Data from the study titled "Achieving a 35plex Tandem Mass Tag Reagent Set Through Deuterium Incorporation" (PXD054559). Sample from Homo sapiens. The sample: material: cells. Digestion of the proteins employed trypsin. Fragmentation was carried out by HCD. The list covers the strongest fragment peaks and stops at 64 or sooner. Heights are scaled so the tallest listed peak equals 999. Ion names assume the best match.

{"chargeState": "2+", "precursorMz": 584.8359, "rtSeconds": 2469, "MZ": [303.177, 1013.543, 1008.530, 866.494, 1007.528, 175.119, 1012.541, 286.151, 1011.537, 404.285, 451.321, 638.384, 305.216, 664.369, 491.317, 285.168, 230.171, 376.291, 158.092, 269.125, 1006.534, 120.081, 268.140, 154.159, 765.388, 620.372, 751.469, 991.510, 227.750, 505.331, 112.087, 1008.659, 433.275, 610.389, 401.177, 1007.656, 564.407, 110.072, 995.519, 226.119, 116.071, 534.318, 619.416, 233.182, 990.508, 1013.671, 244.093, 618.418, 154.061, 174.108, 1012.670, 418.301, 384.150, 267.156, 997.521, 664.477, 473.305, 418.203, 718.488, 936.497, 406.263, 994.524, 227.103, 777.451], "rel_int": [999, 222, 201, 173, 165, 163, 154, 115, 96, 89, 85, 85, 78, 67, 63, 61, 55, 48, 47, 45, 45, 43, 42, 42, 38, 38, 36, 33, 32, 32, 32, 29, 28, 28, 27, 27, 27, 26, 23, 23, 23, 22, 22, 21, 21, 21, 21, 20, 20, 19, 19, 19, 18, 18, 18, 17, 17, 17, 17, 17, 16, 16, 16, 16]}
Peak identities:
112.087: R-NH3 immonium
120.081: F immonium
158.092: y1-NH3
175.119: y1
244.093: internal DQ
285.168: y2-H2O
286.151: y2-NH3
303.177: y2
305.216: whole tag
376.291: a1
401.177: y3-NH3
404.285: b1
418.203: y3
473.305: b2-H2O
491.317: b2
610.389: a3
620.372: b3-H2O
638.384: b3
751.469: b4
765.388: y6
866.494: b5
Candidates, best first:
1. (tmtpro)-VSFIDQR | 0.85
2. (tmtpro)-VSFLDQR | 0.10
I/L variants: identical fragment masses.
PTMs: a TMTpro tag on the N-terminus
Formula: C46[13C]7H86N12[15N]2O15
Precursor error: -0.0 ppm
Matched intensity: 54%
Observed mass: 1167.657 Da
Order not shown by the fragments: none